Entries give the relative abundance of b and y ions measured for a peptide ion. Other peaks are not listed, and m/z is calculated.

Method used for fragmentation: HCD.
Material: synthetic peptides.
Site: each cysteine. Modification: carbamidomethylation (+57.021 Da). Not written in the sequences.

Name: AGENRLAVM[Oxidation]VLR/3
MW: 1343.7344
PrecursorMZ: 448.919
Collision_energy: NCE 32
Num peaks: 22
129.066 265 b2
175.119 347 y1
258.108 20 b3
264.630 61 b5++
267.657 20 y4++
288.203 163 y2
317.191 41 y5++
321.172 41 b6++
356.690 41 b7++
387.271 387 y3
487.302 41 y8++
528.253 204 b5
534.307 449 y4
544.324 387 y9++
608.845 347 y10++
633.375 163 y5
637.356 999 y11++
641.337 204 b6
704.412 82 y6
712.374 449 b7
811.442 102 b8
817.496 41 y7

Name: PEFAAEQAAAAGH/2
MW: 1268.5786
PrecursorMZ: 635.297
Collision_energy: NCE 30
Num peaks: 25
156.077 321 y1
213.098 274 y2
227.103 999 b2
249.127 12 y6++
284.135 226 y3
355.172 226 y4
374.171 452 b3
426.210 226 y5
445.208 226 b4
497.247 238 y6
516.245 131 b5
522.249 36 y11++
625.305 178 y7
645.288 71 b6
754.348 250 y8
773.346 48 b7
825.385 357 y9
844.384 59 b8
896.422 297 y10
915.421 48 b9
986.458 36 b10
1043.490 369 y11
1057.495 24 b11
1114.516 24 b12
1172.533 95 y12

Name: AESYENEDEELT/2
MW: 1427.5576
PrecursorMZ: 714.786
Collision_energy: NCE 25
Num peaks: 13
120.066 539 y1
201.087 290 b2
233.150 360 y2
288.119 230 b3
451.182 50 b4
491.235 100 y4
580.225 150 b5
606.262 40 y5
694.268 80 b6
823.310 190 b7
1067.380 330 b9
1196.423 999 b10
1309.507 100 b11

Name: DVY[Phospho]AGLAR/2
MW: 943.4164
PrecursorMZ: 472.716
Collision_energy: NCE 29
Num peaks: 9
175.119 60 y1
215.103 150 b2
246.156 60 y2
359.240 30 y3
415.202 70 y7++
416.262 220 y4
458.132 110 b3
487.299 340 y5
730.328 999 y6

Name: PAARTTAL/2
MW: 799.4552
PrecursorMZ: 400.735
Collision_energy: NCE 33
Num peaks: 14
132.102 250 y1
169.097 80 b2
203.139 80 y2
240.134 20 b3
249.145 10 b5++
299.669 100 b6++
335.188 40 b7++
396.235 30 b4
497.283 10 b5
561.336 30 y5
598.331 260 b6
632.373 410 y6
669.368 180 b7
703.410 999 y7

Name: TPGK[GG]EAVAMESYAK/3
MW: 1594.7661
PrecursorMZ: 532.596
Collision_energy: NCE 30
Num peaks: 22
147.113 130 y1
199.108 70 b2
218.150 120 y2
349.677 90 b6++
364.668 100 y6++
381.213 80 y3
399.211 70 b7++
434.730 20 b8++
468.245 320 y4
498.267 20 b4
500.250 40 b9++
597.288 679 y5
627.310 80 b5
698.347 370 b6
699.340 80 y12++
728.328 779 y6
747.867 50 y13++
797.415 190 b7
799.365 999 y7
868.452 160 b8
898.434 140 y8
969.471 40 y9

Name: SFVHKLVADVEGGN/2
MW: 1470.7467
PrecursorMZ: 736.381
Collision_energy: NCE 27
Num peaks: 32
133.061 470 y1
190.082 100 y2
235.108 509 b2
247.104 400 y3
334.176 130 b3
376.146 629 y4
441.763 60 b8++
471.235 410 b4
475.215 240 y5
499.277 519 b9++
548.811 529 b10++
569.796 280 y11++
590.242 110 y6
599.330 599 b5
613.332 999 b11++
619.330 310 y12++
641.843 659 b12++
661.279 230 y7
670.354 390 b13++
692.865 50 y13++
712.414 539 b6
760.347 40 y8
811.482 729 b7
873.431 60 y9
882.520 370 b8
997.547 519 b9
1001.526 190 y10
1096.615 659 b10
1138.585 250 y11
1225.658 400 b11
1237.654 60 y12
1282.679 70 b12